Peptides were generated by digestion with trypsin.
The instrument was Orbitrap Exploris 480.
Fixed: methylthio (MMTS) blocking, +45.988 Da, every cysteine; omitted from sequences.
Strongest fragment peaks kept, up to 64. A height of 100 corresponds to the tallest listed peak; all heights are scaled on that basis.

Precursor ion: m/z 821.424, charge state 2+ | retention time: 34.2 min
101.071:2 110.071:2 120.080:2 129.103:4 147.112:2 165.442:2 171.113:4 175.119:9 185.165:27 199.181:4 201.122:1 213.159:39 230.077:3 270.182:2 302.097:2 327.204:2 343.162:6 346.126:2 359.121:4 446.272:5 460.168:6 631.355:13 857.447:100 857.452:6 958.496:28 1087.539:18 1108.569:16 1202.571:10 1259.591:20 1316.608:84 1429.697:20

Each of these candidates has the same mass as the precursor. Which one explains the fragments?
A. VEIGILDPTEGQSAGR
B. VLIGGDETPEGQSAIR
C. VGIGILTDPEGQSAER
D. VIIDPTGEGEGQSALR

Answer: B, VLIGGDETPEGQSAIR.

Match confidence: secure
What each peak is: 175.119 [y1], 446.272 [y4], 631.355 [y6], 857.447 [y8], 958.496 [y9], 1087.539 [y10], 1202.571 [y11], 1259.591 [y12], 1316.608 [y13], 1429.697 [y14], 213.159 [b2], 185.165 [a2], 171.113 [IG internal], 230.077 [GGD internal], 302.097 [GDE internal], 343.162 [IGGD internal], 346.126 [DET internal], 359.121 [GGDE internal], 101.071 [Q immonium]